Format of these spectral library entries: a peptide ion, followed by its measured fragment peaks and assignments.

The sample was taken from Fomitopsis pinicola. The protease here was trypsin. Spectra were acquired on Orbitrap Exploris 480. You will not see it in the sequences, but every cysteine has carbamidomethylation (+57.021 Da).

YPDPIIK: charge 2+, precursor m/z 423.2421
120.08	3	?
129.10	11	y1-H2O
130.09	8	y1-NH3
136.08	100	imm. Y
147.04	10	?
147.11	13	y1
175.12	2	?
178.05	2	?
183.15	5	internal PI-CO
185.09	5	internal PD-CO
211.14	10	internal PI
213.09	16	internal PD
226.54	18	?
226.57	4	?
233.13	5	a2
260.20	13	y2
308.16	2	?
310.14	6	internal PDP
324.23	6	internal PII
326.17	7	internal DPI
341.71	24	y6++
373.28	2	y3
376.15	1	b3
395.23	5	?
405.81	2	?
440.85	4	?
470.33	41	y4
470.42	3	?
508.31	2	?
536.31	5	internal PDPII
551.44	2	?
558.30	2	?
585.36	7	y5
682.41	20	y6
Posterior probability: 0.99

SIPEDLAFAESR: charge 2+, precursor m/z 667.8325
120.08	24	imm. F
129.10	13	?
130.09	10	?
136.08	14	?
147.11	15	?
149.04	17	?
173.13	37	a2
174.54	11	?
175.12	18	y1
199.11	16	?
201.12	10	b2
221.13	15	?
226.54	100	?
227.10	23	?
239.10	12	?
263.59	9	?
285.01	12	?
299.06	14	?
341.02	22	?
342.13	32	internal PED
355.07	21	?
359.03	77	?
429.09	11	?
552.25	14	?
552.76	10	?
567.26	11	?
567.78	18	y10++
609.30	19	y5
623.27	13	?
638.27	23	?
653.28	22	?
659.28	15	?
680.33	18	y6
788.43	14	?
794.43	9	?
806.16	9	?
908.45	37	y8
1032.61	11	?
1037.50	18	y9
1134.54	24	y10
Posterior probability: 0.99